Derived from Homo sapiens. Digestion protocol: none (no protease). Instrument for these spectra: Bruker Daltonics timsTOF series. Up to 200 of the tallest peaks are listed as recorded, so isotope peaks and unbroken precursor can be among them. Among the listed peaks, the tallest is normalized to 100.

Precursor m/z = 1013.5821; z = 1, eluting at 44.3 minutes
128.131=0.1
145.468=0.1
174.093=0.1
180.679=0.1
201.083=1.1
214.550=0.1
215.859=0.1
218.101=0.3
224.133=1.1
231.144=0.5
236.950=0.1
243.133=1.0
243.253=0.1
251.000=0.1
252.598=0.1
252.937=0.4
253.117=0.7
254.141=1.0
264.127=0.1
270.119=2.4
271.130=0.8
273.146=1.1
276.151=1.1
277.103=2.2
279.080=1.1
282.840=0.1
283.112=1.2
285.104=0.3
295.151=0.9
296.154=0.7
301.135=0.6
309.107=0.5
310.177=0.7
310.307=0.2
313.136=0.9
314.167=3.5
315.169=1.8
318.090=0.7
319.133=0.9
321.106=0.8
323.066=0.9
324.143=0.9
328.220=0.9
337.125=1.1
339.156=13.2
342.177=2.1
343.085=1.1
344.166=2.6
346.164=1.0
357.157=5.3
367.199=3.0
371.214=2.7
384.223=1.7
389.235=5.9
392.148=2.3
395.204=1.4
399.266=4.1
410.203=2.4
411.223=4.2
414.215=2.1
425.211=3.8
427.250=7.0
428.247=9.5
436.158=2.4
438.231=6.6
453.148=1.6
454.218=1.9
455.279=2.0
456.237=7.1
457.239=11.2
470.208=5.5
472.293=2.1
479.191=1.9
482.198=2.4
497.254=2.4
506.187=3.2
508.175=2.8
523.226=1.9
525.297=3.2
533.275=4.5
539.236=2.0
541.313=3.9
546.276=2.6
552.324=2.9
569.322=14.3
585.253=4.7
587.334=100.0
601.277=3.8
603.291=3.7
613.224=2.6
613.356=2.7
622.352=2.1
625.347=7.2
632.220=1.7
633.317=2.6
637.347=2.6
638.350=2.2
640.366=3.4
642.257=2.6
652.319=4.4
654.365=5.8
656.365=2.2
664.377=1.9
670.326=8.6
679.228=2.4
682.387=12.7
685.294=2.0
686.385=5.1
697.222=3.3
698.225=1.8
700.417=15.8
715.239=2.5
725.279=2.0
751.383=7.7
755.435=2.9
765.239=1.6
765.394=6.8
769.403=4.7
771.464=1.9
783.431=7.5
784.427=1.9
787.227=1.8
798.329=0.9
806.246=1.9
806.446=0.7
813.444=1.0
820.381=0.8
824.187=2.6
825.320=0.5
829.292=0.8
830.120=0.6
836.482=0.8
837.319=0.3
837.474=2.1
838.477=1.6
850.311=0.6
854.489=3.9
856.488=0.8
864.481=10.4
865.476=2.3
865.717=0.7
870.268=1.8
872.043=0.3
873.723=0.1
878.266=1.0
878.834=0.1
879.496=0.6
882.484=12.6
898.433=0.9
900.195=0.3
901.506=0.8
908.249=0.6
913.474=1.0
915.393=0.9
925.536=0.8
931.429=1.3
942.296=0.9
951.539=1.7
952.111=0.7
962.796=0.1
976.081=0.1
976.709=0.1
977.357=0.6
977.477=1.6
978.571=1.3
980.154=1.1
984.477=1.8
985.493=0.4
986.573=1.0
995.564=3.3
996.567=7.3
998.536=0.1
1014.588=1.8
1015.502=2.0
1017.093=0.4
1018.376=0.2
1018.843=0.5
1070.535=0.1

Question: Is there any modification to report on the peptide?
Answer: None.

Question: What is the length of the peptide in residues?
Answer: Residues: 10.

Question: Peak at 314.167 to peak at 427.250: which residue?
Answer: A gap of 113.083 fits leucine or isoleucine (L/I), residue mass 113.084.

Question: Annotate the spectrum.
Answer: 389.24 -> y4, 587.33 -> y6 +PT, 700.42 -> y7 +L, 771.46 -> y8 +A, 243.13 -> b2 +LE, 314.17 -> b3 +A, 427.25 -> b4 +L, 625.35 -> b6 +PT, 882.48 -> b9 +GTV, 569.32 -> y6-H2O, 864.48 -> b9-H2O, 854.49 -> a9, 995.56 -> precursor-H2O, 201.08 -> int. EA, 411.22 -> int. EALP, 456.24 -> int. PTGTV, 865.48 -> b9-H2O+i

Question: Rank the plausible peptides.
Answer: LEALPTGTVL, 0.99